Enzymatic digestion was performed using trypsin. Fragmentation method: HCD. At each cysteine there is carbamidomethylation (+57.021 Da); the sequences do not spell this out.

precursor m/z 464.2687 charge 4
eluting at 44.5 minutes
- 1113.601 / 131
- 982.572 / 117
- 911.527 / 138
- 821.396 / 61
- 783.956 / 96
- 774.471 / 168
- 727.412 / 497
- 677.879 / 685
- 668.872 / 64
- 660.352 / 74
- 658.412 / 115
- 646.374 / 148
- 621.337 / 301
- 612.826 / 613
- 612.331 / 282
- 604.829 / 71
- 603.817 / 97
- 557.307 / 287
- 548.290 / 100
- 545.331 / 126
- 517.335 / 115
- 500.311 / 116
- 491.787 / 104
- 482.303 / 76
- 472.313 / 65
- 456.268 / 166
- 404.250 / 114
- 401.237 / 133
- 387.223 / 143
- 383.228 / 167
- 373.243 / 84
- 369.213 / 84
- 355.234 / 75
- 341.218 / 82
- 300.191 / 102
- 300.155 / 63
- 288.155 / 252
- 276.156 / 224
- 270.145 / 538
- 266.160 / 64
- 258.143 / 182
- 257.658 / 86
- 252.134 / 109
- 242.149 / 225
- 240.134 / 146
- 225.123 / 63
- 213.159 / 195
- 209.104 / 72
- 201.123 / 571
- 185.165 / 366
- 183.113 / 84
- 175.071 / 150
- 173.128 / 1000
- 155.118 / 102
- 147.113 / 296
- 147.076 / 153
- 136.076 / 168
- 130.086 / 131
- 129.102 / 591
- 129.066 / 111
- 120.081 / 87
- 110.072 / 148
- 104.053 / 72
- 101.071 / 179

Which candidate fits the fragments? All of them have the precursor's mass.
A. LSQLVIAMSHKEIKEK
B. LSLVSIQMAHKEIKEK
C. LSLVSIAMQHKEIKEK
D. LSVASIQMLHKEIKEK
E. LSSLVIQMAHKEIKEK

LSSLVIQMAHKEIKEK, labeled E. The counts of b and y ions that match are 9 for A, 16 for B, 12 for C, 10 for D and 20 for E.

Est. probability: 99%
Annotation:
101.07  Q immonium
104.05  M immonium
110.07  H immonium
129.10  y1-H2O
130.09  y1-NH3
147.08  int(SS-CO)
147.11  y1
173.13  a2
175.07  int(SS)
183.11  b2-H2O
185.17  int(LV-CO)
201.12  b2
209.10  int(AH)
213.16  int(LV)
242.15  int(IQ)
258.14  y2-H2O
266.16  int(HK)
270.15  b3-H2O
276.16  y2
288.16  b3
300.19  int(SLV)
341.22  int(VIQ)
373.24  a4
383.23  b4-H2O
387.22  y3-NH3
401.24  b4
404.25  y3
456.27  y7++
472.31  a5
491.79  y8++
500.31  b5
517.34  y4
557.31  y9++
612.33  y10-H2O++
612.83  y10-NH3++
621.34  y10++
646.37  y5
660.35  b12-H2O++
668.87  y11-H2O++
677.88  y11++
727.41  y12++
774.47  y6
783.96  y13++
911.53  y7
982.57  y8
1113.60  y9